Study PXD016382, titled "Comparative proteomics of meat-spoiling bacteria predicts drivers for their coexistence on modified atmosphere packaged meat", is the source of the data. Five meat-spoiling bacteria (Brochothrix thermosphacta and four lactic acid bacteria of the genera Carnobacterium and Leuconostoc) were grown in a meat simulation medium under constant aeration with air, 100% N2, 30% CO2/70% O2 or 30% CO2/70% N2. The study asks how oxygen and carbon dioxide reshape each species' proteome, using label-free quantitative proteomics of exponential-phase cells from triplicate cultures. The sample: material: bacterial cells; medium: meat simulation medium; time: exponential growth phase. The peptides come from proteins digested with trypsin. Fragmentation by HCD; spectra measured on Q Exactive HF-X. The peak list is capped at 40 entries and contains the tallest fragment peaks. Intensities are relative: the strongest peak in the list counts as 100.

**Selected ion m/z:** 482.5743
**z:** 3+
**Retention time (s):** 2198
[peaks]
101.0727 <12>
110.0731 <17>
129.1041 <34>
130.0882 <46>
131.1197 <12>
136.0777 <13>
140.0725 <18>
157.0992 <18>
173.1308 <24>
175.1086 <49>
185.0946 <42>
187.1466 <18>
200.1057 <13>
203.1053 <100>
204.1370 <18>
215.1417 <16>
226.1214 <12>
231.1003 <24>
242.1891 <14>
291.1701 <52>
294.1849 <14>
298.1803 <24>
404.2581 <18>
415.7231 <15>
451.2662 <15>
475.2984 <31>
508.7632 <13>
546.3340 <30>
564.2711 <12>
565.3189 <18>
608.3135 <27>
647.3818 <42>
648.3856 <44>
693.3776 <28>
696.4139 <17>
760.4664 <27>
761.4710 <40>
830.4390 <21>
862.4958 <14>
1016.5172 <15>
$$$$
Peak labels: 101.0727 = imm(Q), 110.0731 = imm(H), 136.0777 = imm(Y), 203.1053 = a2, 231.1003 = b2, 415.7231 = y6(2+), 508.7632 = y7(2+), 565.3189 = y4, 608.3135 = y9(2+), 693.3776 = y5, 830.4390 = y6, 1016.5172 = y7
Match: TEAQWHQLYNR [secure]
Elemental formula: C64H92N20O19
Calculated mass: 1444.6848 Da
Matched intensity: 30%
Bond coverage: 5 of 10
Measured neutral mass: 1444.701 Da
Order not shown by the fragments: T1-E2, A3-Q4, L8-R11